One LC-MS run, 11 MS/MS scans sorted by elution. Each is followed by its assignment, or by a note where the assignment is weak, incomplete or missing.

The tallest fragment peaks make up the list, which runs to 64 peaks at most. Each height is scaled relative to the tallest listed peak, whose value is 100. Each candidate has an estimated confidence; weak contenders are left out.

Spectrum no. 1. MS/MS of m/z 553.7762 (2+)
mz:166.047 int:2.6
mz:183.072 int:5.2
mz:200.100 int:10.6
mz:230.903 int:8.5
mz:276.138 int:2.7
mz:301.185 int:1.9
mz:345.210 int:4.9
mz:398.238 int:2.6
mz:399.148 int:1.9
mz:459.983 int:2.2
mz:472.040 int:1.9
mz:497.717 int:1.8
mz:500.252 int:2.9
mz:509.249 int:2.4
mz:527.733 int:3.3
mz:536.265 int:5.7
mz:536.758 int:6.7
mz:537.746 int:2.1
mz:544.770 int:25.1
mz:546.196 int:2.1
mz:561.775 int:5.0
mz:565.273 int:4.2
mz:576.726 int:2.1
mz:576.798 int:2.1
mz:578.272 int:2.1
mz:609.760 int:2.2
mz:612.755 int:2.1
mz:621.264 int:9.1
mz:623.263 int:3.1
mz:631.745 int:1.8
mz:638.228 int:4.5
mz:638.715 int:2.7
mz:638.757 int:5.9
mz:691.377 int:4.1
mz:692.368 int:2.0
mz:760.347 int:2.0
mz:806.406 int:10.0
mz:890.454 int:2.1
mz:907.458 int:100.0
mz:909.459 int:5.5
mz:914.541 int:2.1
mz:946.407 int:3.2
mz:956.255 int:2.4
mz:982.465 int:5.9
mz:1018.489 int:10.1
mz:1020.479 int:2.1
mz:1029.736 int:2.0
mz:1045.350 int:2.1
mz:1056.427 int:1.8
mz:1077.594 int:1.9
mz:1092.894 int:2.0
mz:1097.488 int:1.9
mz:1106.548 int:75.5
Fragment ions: {"345.210": "y3", "691.377": "y6", "806.406": "y7", "907.458": "y8", "200.100": "b2", "398.238": "y4-H2O", "1018.489": "y9-NH3", "509.249": "y9-H2O^2+", "399.148": "b4-NH3", "544.770": "prec-H2O^2+", "1106.548": "prec"}
Match: AQTDFQATPK (0.90)
Theoretical neutral mass: 1105.5404 Da
Bonds covered: 4 of 9

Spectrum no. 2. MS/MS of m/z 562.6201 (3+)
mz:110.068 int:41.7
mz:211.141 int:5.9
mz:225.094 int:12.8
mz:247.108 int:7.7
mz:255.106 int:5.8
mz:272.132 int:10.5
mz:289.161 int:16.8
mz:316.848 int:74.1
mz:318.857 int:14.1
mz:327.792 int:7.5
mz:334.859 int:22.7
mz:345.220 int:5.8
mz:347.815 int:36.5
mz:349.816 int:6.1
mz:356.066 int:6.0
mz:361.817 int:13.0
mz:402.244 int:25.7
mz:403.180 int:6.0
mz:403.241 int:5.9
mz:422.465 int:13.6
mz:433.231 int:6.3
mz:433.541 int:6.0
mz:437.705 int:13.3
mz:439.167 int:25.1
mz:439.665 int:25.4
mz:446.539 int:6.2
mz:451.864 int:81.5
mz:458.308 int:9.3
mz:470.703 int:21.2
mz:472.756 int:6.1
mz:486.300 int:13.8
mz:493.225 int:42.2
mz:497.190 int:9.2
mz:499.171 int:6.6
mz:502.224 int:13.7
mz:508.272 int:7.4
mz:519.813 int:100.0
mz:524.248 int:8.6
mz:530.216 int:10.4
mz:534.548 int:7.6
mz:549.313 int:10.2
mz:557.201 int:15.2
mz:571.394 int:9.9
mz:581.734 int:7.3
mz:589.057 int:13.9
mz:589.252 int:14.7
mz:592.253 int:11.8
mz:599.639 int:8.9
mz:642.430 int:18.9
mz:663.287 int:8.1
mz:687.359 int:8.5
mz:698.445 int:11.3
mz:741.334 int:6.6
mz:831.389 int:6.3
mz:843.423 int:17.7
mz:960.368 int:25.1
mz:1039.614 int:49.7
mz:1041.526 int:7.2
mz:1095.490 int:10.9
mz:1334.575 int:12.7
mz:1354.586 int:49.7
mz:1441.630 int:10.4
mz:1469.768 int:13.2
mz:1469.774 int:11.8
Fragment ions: {"508.272": "y4", "1469.774": "y12", "831.389": "b7", "1041.526": "b9", "843.423": "prec^2+"}
Match: SEETIRDPLHPYTK (0.90)
Theoretical neutral mass: 1684.8420 Da
Bonds covered: 4 of 13

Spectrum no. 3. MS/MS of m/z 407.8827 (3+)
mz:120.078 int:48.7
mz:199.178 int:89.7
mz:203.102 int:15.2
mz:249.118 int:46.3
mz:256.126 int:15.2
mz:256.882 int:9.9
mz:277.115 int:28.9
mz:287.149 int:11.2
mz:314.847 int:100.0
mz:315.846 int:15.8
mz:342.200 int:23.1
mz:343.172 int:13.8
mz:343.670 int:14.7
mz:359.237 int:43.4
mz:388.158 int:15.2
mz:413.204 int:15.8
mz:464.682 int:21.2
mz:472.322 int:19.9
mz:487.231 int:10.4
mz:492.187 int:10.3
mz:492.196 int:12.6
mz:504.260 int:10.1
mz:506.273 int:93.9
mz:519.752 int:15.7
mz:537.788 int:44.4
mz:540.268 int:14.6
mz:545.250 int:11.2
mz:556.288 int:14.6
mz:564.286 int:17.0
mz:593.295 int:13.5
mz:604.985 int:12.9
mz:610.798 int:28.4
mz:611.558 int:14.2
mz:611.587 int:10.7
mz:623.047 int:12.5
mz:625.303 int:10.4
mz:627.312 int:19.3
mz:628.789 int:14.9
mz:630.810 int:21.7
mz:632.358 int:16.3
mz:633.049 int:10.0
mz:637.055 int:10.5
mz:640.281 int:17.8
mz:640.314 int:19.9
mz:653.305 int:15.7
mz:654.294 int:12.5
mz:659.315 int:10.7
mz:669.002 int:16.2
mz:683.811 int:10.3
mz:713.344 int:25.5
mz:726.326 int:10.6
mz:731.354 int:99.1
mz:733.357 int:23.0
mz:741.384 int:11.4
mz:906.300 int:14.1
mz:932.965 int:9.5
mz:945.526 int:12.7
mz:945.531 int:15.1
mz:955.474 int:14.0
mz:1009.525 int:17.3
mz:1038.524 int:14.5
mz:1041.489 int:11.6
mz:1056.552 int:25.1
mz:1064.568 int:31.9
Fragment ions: {"504.260": "y4", "632.358": "y5", "945.526": "y8", "315.846": "y8^3+", "537.788": "y9^2+", "277.115": "b2", "487.231": "y4-NH3", "1056.552": "y9-H2O", "388.158": "b3-H2O", "249.118": "a2", "120.078": "immonium F"}
Match: FEEALKDIEK (0.90)
Theoretical neutral mass: 1220.6289 Da
Bonds covered: 4 of 9

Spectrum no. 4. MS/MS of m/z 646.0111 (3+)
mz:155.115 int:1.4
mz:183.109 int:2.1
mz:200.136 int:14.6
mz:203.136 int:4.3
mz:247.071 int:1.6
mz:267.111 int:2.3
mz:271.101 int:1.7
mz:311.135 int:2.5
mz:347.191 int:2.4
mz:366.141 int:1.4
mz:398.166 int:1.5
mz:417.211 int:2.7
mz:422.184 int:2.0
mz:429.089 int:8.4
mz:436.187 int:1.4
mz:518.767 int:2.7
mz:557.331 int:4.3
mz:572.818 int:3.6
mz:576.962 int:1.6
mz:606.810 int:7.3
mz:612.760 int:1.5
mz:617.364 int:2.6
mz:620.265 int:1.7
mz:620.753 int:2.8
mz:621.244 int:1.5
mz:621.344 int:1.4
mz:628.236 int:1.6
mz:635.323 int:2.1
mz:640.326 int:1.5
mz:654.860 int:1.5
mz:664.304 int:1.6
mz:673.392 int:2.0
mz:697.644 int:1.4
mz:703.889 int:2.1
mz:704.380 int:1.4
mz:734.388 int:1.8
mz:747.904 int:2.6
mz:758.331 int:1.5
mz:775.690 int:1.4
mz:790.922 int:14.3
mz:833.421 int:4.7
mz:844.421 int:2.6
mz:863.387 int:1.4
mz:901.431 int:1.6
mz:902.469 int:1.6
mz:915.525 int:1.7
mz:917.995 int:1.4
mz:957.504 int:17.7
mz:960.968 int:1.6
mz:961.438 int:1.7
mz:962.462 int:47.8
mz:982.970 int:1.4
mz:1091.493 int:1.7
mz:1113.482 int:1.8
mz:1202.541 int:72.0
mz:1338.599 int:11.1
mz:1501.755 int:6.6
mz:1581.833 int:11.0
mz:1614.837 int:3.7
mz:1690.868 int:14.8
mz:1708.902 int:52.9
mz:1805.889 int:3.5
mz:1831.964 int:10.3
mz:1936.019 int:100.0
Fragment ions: {"347.191": "y3", "557.331": "y5", "518.767": "y9^2+", "703.889": "y13^2+", "790.922": "y15^2+", "1708.902": "y16", "1690.868": "y16-H2O", "200.136": "a2", "640.326": "prec-NH3^3+", "1936.019": "prec"}
Match: NIQSSVGTIHENVPIAEK (0.90)
Theoretical neutral mass: 1935.0062 Da
Bonds covered: 6 of 17

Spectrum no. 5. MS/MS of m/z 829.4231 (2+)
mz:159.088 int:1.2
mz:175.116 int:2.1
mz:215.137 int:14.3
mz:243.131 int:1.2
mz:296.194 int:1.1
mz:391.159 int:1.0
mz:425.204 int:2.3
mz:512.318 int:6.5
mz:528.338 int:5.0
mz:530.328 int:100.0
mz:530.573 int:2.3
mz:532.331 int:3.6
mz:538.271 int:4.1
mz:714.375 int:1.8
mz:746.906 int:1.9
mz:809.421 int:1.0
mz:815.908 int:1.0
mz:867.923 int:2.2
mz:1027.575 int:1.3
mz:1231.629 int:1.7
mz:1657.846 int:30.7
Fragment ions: {"1231.629": "y12", "538.271": "b5-H2O", "1657.846": "prec"}
Match: NALQESGVIIEDGQGK (0.60) or anything else (0.40)

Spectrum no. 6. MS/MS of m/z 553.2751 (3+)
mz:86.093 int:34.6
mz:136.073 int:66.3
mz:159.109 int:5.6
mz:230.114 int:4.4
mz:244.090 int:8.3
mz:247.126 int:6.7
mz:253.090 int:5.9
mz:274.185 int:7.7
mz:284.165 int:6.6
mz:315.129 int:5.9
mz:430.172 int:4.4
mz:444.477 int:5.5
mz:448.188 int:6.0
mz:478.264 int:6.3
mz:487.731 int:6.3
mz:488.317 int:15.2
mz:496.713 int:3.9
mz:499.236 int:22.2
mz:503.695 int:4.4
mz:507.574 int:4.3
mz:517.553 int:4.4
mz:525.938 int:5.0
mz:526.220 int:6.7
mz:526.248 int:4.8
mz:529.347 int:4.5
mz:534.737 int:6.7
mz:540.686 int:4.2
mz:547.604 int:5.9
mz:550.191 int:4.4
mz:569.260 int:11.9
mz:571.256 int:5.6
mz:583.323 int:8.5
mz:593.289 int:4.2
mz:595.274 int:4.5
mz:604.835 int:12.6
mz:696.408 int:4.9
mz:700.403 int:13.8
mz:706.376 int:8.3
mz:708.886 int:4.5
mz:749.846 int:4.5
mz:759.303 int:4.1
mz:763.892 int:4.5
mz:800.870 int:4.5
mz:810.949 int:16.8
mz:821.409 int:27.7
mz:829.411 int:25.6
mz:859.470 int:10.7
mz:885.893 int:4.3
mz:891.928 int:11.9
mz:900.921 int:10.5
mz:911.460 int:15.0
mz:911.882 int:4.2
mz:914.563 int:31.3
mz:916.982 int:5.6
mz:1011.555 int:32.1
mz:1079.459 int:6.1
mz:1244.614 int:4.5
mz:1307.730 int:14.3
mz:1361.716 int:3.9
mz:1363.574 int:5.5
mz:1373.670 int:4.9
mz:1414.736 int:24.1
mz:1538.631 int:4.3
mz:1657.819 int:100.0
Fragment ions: {"583.323": "y5", "696.408": "y6", "859.470": "y7", "1414.736": "y12", "547.604": "prec-NH3^3+", "829.411": "prec^2+", "1657.819": "prec"}
Match: DQGEQIQYIIDAHK (0.90)
Theoretical neutral mass: 1656.8107 Da
Bonds covered: 4 of 13

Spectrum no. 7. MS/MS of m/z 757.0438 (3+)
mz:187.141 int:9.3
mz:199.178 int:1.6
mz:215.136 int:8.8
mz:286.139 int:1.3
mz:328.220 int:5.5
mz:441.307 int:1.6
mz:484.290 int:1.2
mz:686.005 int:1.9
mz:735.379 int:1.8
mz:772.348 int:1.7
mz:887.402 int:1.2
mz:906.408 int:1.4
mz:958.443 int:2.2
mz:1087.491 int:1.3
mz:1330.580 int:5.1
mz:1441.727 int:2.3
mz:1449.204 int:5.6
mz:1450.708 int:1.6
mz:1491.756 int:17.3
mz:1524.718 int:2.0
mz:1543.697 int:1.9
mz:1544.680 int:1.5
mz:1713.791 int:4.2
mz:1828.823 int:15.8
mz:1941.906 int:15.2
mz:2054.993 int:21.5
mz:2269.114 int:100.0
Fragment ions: {"484.290": "y4", "887.402": "y7", "958.443": "y8", "1087.491": "y9", "1330.580": "y11", "1543.697": "y13", "772.348": "y13^2+", "1713.791": "y15", "1828.823": "y16", "1941.906": "y17", "2054.993": "y18", "215.136": "b2", "328.220": "b3", "441.307": "b4", "906.408": "y16-NH3^2+", "187.141": "a2", "2269.114": "prec", "286.139": "IDG internal"}
Match: TLLIDGINVNEEAC[Carbamidomethyl]NEHLSK (0.99)
Theoretical neutral mass: 2268.1056 Da
Bonds covered: 10 of 19

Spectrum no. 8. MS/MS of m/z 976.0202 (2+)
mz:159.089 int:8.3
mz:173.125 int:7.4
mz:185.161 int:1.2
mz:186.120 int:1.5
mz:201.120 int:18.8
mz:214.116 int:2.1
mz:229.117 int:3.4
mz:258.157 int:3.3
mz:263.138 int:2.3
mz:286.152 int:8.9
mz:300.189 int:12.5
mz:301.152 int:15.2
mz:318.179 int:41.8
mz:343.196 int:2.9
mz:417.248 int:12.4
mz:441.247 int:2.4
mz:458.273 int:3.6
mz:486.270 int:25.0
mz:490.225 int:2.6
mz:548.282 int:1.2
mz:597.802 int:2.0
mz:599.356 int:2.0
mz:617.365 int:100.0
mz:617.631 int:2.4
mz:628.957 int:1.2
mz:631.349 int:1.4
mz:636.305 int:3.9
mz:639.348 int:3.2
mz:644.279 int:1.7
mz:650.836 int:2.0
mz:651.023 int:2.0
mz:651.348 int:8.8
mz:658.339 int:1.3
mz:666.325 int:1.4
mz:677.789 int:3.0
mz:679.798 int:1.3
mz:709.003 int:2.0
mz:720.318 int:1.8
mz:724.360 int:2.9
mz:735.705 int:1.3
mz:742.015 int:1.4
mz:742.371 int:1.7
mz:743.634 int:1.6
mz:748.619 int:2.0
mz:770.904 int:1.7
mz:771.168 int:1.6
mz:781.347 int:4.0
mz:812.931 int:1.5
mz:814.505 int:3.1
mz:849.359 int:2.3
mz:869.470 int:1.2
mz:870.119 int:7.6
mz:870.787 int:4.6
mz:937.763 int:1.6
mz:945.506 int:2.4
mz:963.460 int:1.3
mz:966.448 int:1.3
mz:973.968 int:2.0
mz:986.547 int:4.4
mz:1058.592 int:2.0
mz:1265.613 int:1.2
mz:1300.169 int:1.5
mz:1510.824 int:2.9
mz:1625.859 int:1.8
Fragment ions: {"814.505": "y7", "1510.824": "y14", "812.931": "y15^2+", "869.470": "y16^2+", "214.116": "b2", "441.247": "b4", "724.360": "b7"}
Match: NVINPADENAVEQALLIK (0.90)
Theoretical neutral mass: 1950.0422 Da
Bonds covered: 5 of 17

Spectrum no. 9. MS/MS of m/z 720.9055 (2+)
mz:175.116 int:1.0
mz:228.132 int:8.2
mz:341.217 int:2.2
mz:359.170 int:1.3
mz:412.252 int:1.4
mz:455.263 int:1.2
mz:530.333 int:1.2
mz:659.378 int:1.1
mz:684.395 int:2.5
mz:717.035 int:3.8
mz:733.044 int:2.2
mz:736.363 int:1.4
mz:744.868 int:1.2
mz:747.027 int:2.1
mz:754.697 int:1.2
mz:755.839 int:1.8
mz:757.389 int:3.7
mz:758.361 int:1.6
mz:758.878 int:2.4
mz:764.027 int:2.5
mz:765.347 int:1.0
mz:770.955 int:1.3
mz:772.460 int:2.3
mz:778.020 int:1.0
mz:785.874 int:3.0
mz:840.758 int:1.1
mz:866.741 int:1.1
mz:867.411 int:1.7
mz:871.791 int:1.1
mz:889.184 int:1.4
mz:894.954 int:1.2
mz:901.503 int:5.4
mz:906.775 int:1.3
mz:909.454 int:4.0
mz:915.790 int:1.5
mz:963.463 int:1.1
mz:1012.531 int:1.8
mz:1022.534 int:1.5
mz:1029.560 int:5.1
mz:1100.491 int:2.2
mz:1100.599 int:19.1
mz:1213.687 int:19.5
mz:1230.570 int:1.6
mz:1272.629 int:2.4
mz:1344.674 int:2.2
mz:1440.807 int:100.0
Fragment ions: {"175.116": "y1", "530.333": "y4", "659.378": "y5", "772.460": "y6", "901.503": "y7", "1029.560": "y8", "1100.599": "y9", "1213.687": "y10", "228.132": "b2", "341.217": "b3", "412.252": "b4", "1012.531": "y8-NH3", "1440.807": "prec"}
Match: VQIAQELELLER (0.99)
Theoretical neutral mass: 1439.7984 Da
Bonds covered: 8 of 11

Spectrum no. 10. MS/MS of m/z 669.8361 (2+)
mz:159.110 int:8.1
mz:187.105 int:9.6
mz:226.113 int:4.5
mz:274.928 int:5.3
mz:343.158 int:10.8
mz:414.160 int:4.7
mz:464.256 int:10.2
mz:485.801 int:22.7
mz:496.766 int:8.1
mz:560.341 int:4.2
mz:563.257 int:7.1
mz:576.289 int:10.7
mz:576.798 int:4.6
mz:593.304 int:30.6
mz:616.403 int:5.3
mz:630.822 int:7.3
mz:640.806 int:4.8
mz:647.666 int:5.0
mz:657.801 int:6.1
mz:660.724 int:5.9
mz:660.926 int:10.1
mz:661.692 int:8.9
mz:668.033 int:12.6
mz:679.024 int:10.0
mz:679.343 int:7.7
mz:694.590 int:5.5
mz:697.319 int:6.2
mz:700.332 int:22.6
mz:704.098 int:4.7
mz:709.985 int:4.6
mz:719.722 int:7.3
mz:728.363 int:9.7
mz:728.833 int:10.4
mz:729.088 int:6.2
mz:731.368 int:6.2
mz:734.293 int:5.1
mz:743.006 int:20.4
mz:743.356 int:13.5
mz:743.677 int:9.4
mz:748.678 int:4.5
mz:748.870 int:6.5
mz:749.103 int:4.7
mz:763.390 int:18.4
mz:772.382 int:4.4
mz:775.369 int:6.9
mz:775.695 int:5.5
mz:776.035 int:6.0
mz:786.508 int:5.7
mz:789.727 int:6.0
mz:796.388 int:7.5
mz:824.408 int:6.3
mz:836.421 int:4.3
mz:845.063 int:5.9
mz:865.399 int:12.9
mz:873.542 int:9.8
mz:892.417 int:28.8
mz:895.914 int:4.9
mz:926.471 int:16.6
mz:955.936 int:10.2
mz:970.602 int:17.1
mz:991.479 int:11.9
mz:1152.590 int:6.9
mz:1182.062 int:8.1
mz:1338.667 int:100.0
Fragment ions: {"563.257": "y4", "892.417": "y7", "991.479": "y8", "1338.667": "prec"}
Match: LSFVESIWSDR (0.90)
Theoretical neutral mass: 1337.6616 Da
Bonds covered: 3 of 10

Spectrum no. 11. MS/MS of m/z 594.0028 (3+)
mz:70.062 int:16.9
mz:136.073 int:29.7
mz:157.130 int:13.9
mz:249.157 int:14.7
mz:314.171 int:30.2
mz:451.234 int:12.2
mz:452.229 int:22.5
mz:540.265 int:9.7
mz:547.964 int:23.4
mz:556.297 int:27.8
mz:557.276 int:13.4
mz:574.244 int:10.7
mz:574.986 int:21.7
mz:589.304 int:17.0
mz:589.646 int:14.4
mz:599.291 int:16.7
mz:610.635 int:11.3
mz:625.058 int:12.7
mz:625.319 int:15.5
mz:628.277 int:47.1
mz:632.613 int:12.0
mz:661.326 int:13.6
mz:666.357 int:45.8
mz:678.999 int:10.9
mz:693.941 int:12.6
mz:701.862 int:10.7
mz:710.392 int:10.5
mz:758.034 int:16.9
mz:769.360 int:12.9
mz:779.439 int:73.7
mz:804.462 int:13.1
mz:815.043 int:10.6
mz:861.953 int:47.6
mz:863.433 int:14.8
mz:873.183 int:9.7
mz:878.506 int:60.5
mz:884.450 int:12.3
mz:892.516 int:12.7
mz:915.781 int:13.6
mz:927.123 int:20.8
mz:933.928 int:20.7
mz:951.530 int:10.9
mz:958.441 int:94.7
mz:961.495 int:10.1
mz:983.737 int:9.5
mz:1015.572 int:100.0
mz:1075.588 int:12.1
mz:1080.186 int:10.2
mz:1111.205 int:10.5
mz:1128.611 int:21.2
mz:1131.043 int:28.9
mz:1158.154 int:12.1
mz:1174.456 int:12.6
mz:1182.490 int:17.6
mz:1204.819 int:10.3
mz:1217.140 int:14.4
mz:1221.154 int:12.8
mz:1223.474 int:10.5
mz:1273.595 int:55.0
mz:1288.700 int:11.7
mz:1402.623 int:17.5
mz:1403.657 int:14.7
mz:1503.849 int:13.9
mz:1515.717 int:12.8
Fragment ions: {"1503.849": "y14", "249.157": "a2", "136.073": "immonium Y"}
Match: YLPAQDFGILIVTTTK (0.60) or anything else (0.40)

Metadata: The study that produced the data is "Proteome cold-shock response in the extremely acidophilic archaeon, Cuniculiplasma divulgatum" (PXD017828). The sample under study is from Cuniculiplasma divulgatum. Experimental condition: strain: S5 (JCM 30642T); material: cells; medium: modified DSMZ medium 88. The proteins underwent trypsin digestion.